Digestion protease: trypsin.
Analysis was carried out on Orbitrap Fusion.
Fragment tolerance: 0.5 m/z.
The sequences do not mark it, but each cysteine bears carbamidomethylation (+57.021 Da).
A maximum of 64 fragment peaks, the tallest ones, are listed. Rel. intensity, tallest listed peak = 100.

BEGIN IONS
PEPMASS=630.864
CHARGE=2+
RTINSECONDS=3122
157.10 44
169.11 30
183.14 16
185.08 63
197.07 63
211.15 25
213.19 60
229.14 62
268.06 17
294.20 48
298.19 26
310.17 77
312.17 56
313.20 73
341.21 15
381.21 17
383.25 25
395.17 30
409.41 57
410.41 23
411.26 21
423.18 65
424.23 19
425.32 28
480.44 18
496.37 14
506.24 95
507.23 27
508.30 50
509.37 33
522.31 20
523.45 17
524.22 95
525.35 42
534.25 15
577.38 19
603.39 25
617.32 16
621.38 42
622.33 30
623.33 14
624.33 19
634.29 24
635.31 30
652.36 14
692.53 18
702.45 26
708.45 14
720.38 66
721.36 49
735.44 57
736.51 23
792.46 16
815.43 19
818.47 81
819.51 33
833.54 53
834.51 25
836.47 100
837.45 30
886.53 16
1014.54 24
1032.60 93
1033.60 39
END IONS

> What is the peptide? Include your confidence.
ALQPDPITPVIP (prob. 0.99)

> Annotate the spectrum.
a2 = 157.10; b2 = 185.08; y2-H2O = 211.15; y2 = 229.14; y3-H2O = 310.17; b3 = 313.20; y4 = 425.32; b5-NH3 or y5-H2O = 508.30; b7 = 735.44; y7 = 736.51; b8-H2O = 818.47; b8-H2O isotope = 819.51; b8 = 836.47; b8 isotope = 837.45; b10-H2O = 1014.54; b10 = 1032.60; b10 isotope = 1033.60

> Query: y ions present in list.
y2, y4 and y7.

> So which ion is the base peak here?
At m/z 836.47: b8, corresponding to the first 8 residues (ALQPDPIT), charge 1+.